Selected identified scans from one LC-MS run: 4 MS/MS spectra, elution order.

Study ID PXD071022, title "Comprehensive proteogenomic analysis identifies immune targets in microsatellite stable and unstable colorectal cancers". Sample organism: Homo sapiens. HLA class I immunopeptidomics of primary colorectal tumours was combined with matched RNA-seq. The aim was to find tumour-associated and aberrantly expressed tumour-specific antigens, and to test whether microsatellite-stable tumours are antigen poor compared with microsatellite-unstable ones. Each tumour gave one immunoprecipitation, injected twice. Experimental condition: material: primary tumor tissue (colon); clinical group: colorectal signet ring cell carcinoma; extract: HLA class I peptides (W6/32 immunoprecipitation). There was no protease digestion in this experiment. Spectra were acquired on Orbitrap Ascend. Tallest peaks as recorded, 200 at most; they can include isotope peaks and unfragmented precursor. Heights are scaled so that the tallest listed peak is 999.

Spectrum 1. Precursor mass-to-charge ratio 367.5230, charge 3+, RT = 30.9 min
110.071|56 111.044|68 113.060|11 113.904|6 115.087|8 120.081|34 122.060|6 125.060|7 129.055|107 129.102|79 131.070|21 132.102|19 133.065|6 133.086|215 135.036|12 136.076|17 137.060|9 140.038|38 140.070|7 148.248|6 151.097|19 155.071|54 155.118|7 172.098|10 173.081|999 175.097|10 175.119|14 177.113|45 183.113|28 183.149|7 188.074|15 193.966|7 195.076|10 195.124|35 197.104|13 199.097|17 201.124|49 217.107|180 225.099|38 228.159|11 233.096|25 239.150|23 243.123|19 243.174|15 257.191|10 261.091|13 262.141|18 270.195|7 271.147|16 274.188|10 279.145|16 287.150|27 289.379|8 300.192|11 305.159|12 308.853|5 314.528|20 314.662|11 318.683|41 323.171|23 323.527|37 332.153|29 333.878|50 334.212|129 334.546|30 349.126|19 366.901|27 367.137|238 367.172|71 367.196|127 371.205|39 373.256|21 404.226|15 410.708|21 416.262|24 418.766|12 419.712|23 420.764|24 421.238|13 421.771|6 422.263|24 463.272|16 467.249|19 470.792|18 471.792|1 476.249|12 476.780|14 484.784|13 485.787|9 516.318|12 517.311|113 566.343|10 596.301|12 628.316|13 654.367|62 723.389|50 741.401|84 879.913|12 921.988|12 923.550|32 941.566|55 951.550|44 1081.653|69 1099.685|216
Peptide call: MEVSHTQRL
Confidence in the match: very likely
Other possibilities: nothing close
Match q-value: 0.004; Protein match: Roundabout homolog 4 (ROBO4, Q8WZ75); Location: 964-972; Precursor neutral mass: 1099.547 Da
Peaks accounted for: 132.102 is y1+ +L; 416.262 is y3+ +QR; 517.311 is y4+ +T; 654.367 is y5+ +H; 741.401 is y6+ +S; 371.205 is y6++; 261.091 is b2+ +ME; 270.195 is y2-H2O+; 318.683 is y5-H2O++; 723.389 is y6-H2O+; 233.096 is a2+; 110.071 is immonium H

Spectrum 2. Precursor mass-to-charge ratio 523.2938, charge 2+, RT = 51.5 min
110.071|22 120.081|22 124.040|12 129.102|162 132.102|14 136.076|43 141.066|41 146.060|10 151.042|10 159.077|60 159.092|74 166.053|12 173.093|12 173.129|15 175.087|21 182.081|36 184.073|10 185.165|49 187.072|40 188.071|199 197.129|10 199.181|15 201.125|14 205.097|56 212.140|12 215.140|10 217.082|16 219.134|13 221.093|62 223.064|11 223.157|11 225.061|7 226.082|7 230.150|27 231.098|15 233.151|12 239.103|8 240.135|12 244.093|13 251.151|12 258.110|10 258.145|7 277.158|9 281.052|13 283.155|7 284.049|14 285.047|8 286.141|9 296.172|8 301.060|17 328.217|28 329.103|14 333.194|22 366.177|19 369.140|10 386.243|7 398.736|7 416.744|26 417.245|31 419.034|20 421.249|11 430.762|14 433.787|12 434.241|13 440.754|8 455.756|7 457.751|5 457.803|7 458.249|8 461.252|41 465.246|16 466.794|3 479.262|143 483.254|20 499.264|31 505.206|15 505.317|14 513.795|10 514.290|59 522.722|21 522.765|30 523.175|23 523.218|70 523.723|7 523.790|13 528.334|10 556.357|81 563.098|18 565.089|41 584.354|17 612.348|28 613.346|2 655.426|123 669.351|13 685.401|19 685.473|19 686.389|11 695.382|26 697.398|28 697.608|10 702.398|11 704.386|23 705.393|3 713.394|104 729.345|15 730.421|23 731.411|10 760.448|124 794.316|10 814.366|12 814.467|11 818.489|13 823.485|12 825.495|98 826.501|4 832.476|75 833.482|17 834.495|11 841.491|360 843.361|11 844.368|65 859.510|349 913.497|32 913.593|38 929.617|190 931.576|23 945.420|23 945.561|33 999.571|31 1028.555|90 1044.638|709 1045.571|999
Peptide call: GEVGRITKW
Confidence in the match: near certain
Other possibilities: nothing close
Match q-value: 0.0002; Protein match: Serine/threonine-protein kinase/endoribonuclease IRE1 (ERN1, O75460); Location: 258-266; Precursor neutral mass: 1044.573 Da
Peaks accounted for: 205.097 is y1+ +W; 333.194 is y2+ +K; 434.241 is y3+ +T; 760.448 is y6+ +GRI; 859.510 is y7+ +V; 187.072 is b2+ +GE; 286.141 is b3+ +V; 499.264 is b5+ +GR; 612.348 is b6+ +I; 713.394 is b7+ +T; 841.491 is b8+ +K; 421.249 is b8++; 695.382 is b7-H2O+; 823.485 is b8-H2O+; 159.077 is a2+; 258.145 is a3+; 584.354 is a6+; 685.401 is a7+; 514.290 is parent-H2O++; 159.092 is immonium W

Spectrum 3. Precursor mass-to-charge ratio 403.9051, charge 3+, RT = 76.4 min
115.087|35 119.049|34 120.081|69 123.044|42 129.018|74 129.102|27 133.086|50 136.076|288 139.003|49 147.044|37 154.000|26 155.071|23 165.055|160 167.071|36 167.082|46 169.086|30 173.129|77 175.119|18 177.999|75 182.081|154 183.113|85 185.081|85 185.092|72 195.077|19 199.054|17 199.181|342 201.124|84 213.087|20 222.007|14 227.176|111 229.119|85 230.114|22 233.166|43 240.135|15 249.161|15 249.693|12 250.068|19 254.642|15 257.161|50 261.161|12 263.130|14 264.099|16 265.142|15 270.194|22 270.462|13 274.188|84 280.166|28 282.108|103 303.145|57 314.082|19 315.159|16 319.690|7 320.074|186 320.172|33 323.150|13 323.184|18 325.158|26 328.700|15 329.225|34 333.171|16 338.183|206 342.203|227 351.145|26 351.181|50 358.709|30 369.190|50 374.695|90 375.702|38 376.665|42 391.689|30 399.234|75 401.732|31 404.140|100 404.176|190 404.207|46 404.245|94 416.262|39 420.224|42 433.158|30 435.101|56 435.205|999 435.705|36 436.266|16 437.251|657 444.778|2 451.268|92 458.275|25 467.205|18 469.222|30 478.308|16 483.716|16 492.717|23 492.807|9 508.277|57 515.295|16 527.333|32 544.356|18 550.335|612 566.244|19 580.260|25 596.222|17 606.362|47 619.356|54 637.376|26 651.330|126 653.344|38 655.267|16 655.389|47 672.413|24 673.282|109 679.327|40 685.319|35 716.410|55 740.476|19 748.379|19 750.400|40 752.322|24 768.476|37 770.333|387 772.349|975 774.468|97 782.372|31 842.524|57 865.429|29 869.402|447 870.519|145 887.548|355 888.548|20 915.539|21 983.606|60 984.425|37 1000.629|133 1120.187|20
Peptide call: RIEKQFLLY
Confidence in the match: very likely
Other possibilities: nothing close
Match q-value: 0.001; Protein match: Vacuole membrane protein 1 (VMP1, Q96GC9); Location: 105-113; Precursor neutral mass: 1208.693 Da
Peaks accounted for: 182.081 is y1+ +Y; 270.194 is b2+ +RI; 399.234 is b3+ +E; 527.333 is b4+ +K; 655.389 is b5+ +Q; 401.732 is b6++ +F; 915.539 is b7+ +L; 458.275 is b7++; 637.376 is b5-H2O+; 887.548 is a7+; 120.081 is immonium F; 136.076 is immonium Y; 888.548 is a7+ 13C

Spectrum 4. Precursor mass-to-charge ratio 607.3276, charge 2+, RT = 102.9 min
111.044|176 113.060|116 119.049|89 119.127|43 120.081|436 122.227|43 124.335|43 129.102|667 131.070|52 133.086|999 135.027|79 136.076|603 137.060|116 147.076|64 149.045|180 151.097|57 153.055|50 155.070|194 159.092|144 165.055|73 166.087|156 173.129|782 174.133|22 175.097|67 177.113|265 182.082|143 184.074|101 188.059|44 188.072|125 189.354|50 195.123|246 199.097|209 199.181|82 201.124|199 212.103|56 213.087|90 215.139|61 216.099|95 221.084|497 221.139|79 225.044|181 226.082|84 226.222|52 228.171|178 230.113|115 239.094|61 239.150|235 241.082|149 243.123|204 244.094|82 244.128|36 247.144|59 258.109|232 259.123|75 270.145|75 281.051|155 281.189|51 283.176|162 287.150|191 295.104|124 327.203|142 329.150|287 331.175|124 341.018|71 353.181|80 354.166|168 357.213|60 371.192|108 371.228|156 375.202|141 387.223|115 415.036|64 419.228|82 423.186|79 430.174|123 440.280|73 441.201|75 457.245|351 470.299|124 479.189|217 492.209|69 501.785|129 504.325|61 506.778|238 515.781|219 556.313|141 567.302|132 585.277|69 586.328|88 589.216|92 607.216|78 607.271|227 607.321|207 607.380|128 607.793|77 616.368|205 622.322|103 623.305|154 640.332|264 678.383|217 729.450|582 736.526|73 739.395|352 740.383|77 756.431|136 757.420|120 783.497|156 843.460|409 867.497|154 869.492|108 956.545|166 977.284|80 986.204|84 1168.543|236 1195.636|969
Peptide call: QEISSLVKYF
Confidence in the match: near certain
Other possibilities: nothing close
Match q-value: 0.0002; Protein match: Serine-protein kinase ATM (ATM, Q13315); Location: 95-104; Precursor neutral mass: 1212.641 Da
Peaks accounted for: 166.087 is y1+ +F; 329.150 is y2+ +Y; 457.245 is y3+ +K; 556.313 is y4+ +V; 756.431 is y6+ +SL; 843.460 is y7+ +S; 956.545 is y8+ +I; 258.109 is b2+ +QE; 371.192 is b3+ +I; 241.082 is b2-NH3+; 353.181 is b3-H2O+; 354.166 is b3-NH3+; 441.201 is b4-NH3+; 640.332 is b6-H2O+; 739.395 is b7-H2O+; 740.383 is b7-NH3+; 867.497 is b8-H2O+; 515.781 is b9-H2O++; 230.113 is a2+; 387.223 is internal-SSLV; 120.081 is immonium F; 136.076 is immonium Y